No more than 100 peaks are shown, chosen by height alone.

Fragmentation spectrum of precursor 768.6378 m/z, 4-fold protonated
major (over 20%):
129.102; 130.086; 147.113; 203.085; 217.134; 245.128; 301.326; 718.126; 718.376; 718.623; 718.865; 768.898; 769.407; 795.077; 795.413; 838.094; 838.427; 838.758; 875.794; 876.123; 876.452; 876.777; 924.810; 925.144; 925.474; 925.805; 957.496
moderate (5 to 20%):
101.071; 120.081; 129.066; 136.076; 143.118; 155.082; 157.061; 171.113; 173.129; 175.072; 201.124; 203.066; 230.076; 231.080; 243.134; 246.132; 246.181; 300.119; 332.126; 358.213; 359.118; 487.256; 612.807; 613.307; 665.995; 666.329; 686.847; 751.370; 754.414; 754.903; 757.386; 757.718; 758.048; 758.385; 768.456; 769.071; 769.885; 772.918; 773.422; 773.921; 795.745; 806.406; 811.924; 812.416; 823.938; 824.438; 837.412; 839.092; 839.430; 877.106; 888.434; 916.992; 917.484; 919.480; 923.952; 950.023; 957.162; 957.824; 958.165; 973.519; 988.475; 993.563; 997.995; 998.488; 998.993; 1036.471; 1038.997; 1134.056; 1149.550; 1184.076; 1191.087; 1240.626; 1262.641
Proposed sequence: SDPFLELYRVNDDGSEQLVYRTEVVK 0.99
Mods: none | Theoretical neutral mass: 3070.5247 Da | Precursor mass error: -0.9 ppm | Explained intensity: 58% | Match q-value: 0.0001 | Source protein: Copine-7 (Cpne7, Q0VE82) | Residues: 173-198 | Organism: Mus musculus
Annotation: y22³⁺+i at 876.123; y21³⁺+i at 838.427; y22³⁺+2i at 876.452; y22³⁺ at 875.794; y21³⁺ at 838.094; y24⁴⁺+2i at 718.623; y24⁴⁺+i at 718.376; y23³⁺+i at 925.144; y23³⁺+2i at 925.474; y21³⁺+2i at 838.758; y1 at 147.113; y24³⁺+i at 957.496; y24⁴⁺ at 718.126; y20³⁺+i at 795.413; y23³⁺ at 924.810; y20³⁺ at 795.077; y1-NH3 at 130.086; y1-H2O at 129.102; y23³⁺+3i at 925.805; y21³⁺+3i at 839.092; F immonium at 120.081; y13²⁺ at 754.414; y24³⁺ at 957.162; y19³⁺+i at 757.718; y20³⁺+2i at 795.745; y24³⁺+2i at 957.824; Y immonium at 136.076; y2 at 246.181; y19³⁺ at 757.386; a2 at 175.072; y19³⁺+2i at 758.048; b2 at 203.066; y14²⁺ at 811.924; internal PFL at 358.213; internal PFLE at 487.256; Q immonium at 101.071; y24³⁺+3i at 958.165; y8 at 993.563; y19³⁺+3i at 758.385; y3²⁺ at 173.129; b3 at 300.119

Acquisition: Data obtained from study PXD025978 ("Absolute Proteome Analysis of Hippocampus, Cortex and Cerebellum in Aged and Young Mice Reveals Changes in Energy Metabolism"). The sample is from Mus musculus. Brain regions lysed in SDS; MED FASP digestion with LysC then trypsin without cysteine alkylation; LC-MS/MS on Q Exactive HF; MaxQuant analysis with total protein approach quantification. Sample conditions: strain: C57BL/10J; extract: SDS lysate, MED FASP LysC and trypsin digest. The enzyme used for digestion was trypsin. Instrument: Q Exactive HF (fragmentation by HCD).